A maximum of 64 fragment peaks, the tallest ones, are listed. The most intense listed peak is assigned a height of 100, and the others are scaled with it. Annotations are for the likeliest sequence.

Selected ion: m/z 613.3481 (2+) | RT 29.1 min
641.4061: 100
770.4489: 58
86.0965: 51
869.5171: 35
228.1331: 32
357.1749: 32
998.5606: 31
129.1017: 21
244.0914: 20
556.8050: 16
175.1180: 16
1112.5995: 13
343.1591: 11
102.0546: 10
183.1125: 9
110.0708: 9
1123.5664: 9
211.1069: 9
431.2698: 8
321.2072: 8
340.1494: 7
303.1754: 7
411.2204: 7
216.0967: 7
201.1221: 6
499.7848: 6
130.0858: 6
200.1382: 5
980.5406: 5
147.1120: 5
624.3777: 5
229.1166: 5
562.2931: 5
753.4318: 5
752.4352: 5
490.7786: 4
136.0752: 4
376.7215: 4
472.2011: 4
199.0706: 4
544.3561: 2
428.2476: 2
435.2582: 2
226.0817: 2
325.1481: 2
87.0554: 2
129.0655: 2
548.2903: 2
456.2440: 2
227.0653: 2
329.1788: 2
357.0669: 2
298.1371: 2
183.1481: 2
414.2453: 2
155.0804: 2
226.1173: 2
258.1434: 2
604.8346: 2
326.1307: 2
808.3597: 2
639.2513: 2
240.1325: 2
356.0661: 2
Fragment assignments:
| m/z | ion |
|---|---|
| 175.1180 | y(1) |
| 303.1754 | y(2) |
| 431.2698 | y(3) |
| 544.3561 | y(4) |
| 641.4061 | y(5) |
| 321.2072 | y(5)++ |
| 770.4489 | y(6) |
| 869.5171 | y(7) |
| 435.2582 | y(7)++ |
| 998.5606 | y(8) |
| 499.7848 | y(8)++ |
| 1112.5995 | y(9) |
| 556.8050 | y(9)++ |
| 228.1331 | b(2) |
| 357.1749 | b(3) |
| 456.2440 | b(4) |
| 414.2453 | y(3)-NH3 |
| 624.3777 | y(5)-NH3 |
| 752.4352 | y(6)-H2O |
| 376.7215 | y(6)-H2O++ |
| 980.5406 | y(8)-H2O |
| 490.7786 | y(8)-H2O++ |
| 548.2903 | y(9)-NH3++ |
| 211.1069 | b(2)-NH3 |
| 340.1494 | b(3)-NH3 |
| 200.1382 | a(2) |
| 329.1788 | a(3) |
| 428.2476 | a(4) |
| 604.8346 | precursor-NH3++ |
| 201.1221 | int(EV-CO) |
| 216.0967 | int(NE-CO) |
| 226.0817 | int(NE-H2O) |
| 229.1166 | int(EV) |
| 244.0914 | int(NE) |
| 325.1481 | int(NEV-H2O) |
| 343.1591 | int(NEV) |
| 472.2011 | int(NEVE) |
| 86.0965 | imm L/I |
| 87.0554 | imm N |
| 102.0546 | imm E |
Putative peptide: INEVEPIKQR
Conf.: confident, 99%
Could also be: none in contention
Mods: none | Calculated mass: 1224.6826 Da | Precursor mass error: -0.8 ppm | Matched intensity: 84% | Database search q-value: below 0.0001 | From protein: Glucosidase II subunit alpha (MEDL_10364, A0A8S3QER1) | Protein positions: 96-105 | Precursor neutral mass: 1224.682 Da | Residues whose order the peaks leave open: none

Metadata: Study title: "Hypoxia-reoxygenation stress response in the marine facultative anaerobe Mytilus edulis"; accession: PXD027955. Source species: Mytilus edulis. Sample conditions: material: digestive gland mitochondria; extract: phosphoprotein enrichment; treatment: hypoxia-reoxygenation (10 min anoxia, 15 min reoxygenation). Digested with trypsin. Which instrument? Q Exactive.